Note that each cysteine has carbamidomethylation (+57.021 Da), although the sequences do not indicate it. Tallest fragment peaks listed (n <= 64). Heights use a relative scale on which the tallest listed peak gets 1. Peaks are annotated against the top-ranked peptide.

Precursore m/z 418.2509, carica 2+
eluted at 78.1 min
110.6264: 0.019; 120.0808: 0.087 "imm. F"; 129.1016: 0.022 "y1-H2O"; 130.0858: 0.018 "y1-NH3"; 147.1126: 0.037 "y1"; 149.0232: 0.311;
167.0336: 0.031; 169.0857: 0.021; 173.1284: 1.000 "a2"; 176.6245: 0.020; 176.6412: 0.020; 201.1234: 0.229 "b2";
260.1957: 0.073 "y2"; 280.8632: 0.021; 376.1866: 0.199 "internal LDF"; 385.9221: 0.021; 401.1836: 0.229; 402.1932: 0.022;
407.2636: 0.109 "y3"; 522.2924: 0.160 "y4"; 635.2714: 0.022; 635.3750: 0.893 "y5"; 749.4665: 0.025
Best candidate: SLLDFLK [medium, 75%] / SLDIFIK [very low, 25%]
Precursor neutral mass: 834.487 Da

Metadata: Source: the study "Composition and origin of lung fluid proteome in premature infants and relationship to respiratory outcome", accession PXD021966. Sample species: Homo sapiens. The sample: material: tracheal aspirate; clinical group: intubated premature infant with lung injury. Digest: trypsin. Tandem mass spectra were obtained on Q Exactive by means of HCD fragmentation.